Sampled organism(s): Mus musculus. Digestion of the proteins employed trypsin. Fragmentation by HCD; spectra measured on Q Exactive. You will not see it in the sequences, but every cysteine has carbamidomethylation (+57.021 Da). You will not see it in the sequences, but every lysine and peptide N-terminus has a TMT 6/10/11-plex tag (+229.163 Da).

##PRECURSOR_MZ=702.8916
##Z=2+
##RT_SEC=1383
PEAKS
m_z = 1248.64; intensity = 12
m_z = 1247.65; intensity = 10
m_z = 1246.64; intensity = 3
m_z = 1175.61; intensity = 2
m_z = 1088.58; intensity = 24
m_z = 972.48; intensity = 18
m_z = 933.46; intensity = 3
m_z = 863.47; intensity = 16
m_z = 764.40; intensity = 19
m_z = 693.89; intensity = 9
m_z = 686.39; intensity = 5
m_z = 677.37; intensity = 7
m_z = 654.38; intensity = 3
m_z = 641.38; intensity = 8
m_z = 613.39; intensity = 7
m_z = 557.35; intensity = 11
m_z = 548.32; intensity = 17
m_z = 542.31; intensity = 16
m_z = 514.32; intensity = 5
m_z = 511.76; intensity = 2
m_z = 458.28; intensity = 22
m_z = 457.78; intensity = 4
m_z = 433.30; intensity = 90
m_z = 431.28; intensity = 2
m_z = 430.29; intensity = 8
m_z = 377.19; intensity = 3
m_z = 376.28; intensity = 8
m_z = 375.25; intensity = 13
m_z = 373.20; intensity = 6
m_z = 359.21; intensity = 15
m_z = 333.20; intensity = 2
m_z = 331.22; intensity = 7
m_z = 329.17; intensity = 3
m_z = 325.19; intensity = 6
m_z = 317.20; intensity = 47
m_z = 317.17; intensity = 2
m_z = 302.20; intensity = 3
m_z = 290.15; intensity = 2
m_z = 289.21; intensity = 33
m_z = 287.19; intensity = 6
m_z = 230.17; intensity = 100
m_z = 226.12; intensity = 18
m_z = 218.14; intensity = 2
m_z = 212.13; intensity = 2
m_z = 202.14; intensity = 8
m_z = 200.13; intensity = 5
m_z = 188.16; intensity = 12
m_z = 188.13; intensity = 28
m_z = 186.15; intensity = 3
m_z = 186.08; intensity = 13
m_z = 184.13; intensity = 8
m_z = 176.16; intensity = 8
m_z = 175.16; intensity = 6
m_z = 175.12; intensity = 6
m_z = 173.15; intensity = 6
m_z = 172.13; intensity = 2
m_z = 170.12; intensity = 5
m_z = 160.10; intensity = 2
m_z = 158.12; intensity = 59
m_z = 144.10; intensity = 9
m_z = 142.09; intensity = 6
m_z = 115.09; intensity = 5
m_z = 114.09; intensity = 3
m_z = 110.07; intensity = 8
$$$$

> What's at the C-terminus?
It is lysine (K).

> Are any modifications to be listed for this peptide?
No reportable modification.

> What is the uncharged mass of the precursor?
The neutral mass is 1403.769 Da, from (m/z − 1.00728) × 2.

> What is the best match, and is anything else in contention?
SPQVSEDGK (confident, 99%)

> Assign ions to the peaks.
230.17 = cleaved tag, 289.21 = a1, 317.20 = b1, 325.19 = PQV internal, 376.28 = y1, 433.30 = y2, 514.32 = a3, 542.31 = b3, 548.32 = y3, 613.39 = a4, 641.38 = b4, 677.37 = y4, 693.89 = parent-H2O++, 764.40 = y5, 863.47 = y6, 972.48 = b7, 1088.58 = y8

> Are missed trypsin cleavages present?
None.

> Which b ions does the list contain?
b1, b3, b4 and b7.

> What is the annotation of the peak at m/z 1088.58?
You are looking at y8 at m/z 1088.58, which corresponds to the last 8 residues (PQVSEDGK), charge 1+.